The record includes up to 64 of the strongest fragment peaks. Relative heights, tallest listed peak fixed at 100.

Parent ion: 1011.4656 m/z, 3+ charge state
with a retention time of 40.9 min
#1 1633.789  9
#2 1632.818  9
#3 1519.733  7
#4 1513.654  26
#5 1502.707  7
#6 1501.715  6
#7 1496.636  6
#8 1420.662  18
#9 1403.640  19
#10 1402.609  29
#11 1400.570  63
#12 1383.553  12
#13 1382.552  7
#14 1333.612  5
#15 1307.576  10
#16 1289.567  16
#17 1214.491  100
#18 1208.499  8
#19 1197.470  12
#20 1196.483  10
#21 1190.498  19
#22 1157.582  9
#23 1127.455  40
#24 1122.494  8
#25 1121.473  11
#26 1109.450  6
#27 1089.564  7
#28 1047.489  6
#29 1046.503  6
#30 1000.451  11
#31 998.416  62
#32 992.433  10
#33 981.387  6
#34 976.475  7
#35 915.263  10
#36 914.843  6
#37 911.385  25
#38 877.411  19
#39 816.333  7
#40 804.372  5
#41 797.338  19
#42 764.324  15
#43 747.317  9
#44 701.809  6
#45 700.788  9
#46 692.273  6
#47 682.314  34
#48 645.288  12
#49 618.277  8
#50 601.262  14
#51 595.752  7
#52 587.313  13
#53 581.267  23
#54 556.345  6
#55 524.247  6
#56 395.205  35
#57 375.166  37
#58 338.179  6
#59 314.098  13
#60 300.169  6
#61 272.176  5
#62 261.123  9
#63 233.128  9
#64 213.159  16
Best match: LVPYNPEYLDESVLWSESNDTGEGYR, probability 99%
Modifications: none | Formula: C135H194N32O48 | Calculated monoisotopic mass: 3031.3723 Da | Error: +0.9 ppm | Cleavages seen: 17 of 25 | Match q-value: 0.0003
Ions assigned:
- y2, 338.179
- y3, 395.205
- y4, 524.247
- y5, 581.267
- y6, 682.314
- y7, 797.338
- y8, 911.385
- y9, 998.416
- y10, 1127.455
- y11, 1214.491
- y12, 1400.570
- y12++, 700.788
- y13, 1513.654
- b2, 213.159
- b5, 587.313
- b8, 976.475
- b9, 1089.564
- b12, 1420.662
- b13, 1519.733
- b14, 1632.818
- y9-NH3, 981.387
- y10-H2O, 1109.450
- y11-H2O, 1196.483
- y11-NH3, 1197.470
- y12-H2O, 1382.552
- y12-NH3, 1383.553
- y12-NH3++, 692.273
- y13-NH3, 1496.636
- b12-NH3, 1403.640
- b13-H2O, 1501.715
- b13-NH3, 1502.707
- PY-CO internal, 233.128
- PY internal, 261.123
- LW-CO internal, 272.176
- LW internal, 300.169
- PYN internal, 375.166
- PYNPE internal, 601.262
- PEYLD internal, 618.277
- PEYLDE internal, 747.317
- PYNPEY internal, 764.324

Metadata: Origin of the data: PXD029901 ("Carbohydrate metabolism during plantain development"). The sample analysed here came from Musa AAB Group. Lyophilized fruit pulp; phenol extraction with ammonium acetate precipitation; 20 µg protein trypsin digested, C18 spin column cleanup; Ultimate 3000 UPLC with Q Exactive Orbitrap; label-free quantification in Progenesis with Mascot search. Recorded for this sample: material: fruit pulp; extract: phenol extraction, ammonium acetate precipitation, tryptic digest. Protease used: trypsin. Instrument | Q Exactive.